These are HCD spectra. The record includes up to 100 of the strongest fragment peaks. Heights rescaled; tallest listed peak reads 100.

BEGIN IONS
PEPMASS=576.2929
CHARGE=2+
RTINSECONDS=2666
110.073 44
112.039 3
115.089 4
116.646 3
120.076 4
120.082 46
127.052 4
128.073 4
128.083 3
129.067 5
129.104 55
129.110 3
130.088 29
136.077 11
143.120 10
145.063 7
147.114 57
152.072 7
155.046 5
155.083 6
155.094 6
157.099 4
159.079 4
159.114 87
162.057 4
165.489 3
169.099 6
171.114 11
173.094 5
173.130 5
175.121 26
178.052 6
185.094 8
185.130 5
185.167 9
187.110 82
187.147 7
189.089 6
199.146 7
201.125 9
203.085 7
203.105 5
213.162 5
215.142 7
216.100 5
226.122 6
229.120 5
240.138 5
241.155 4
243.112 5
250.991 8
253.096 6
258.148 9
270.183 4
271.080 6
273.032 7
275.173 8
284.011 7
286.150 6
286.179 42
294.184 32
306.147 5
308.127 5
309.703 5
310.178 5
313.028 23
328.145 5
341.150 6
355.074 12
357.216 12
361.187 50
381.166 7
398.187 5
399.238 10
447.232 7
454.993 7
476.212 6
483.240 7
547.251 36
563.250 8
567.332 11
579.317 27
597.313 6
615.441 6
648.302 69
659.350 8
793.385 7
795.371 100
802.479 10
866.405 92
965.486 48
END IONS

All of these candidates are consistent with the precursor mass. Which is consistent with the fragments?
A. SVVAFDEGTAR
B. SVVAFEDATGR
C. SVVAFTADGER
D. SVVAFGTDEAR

C
Series b and y, matched ions: 10 for A, 10 for B, 13 for C and 10 for D.

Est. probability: 99%
Interpreted peaks:
120.082	F immonium
143.120	internal-VA-CO
155.083	internal-TA-H2O
159.114	a2
169.099	b2-H2O
171.114	internal-VA
173.094	internal-TA
175.121	y1
187.110	b2
199.146	internal-VV
270.183	internal-VVA
286.150	y2-H2O
286.179	b3
357.216	b4
361.187	y3
398.187	y7++
476.212	y4
483.240	y9++
547.251	y5
648.302	y6
795.371	y7
866.405	y8
965.486	y9